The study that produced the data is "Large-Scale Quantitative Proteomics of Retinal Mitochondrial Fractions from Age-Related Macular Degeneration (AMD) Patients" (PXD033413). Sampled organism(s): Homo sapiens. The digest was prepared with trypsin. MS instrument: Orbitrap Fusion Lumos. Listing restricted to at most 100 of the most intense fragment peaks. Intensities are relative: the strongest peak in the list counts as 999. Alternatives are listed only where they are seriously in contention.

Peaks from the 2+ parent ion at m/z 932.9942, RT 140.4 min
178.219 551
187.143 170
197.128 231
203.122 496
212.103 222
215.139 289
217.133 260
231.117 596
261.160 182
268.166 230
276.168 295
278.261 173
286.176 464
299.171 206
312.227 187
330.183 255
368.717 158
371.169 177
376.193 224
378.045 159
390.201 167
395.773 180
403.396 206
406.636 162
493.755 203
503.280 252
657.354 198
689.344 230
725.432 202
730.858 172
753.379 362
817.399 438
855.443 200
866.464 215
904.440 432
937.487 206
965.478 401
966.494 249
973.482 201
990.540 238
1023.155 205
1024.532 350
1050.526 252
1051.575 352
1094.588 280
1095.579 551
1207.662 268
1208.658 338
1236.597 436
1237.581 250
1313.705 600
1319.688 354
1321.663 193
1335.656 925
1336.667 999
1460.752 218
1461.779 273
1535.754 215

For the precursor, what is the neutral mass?
In daltons, 1863.974, from (m/z − 1.00728) × 2.

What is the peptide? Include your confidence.
  MVVAQQLASALSYLENK, 0.99

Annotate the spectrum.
[(203.122, "a(2)"), (231.117, "b(2)"), (261.160, "y(2)"), (299.171, "int VAQ"), (330.183, "b(3)"), (390.201, "y(3)"), (503.280, "y(4)"), (753.379, "y(6)"), (866.464, "y(7)"), (937.487, "y(8)"), (1024.532, "y(9)"), (1094.588, "b(11)-H2O"), (1095.579, "y(10)"), (1208.658, "y(11)"), (1319.688, "y(12)-NH3")]

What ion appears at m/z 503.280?
For m/z 503.280, the assignment is y(4): the last 4 residues (LENK), charge 1+.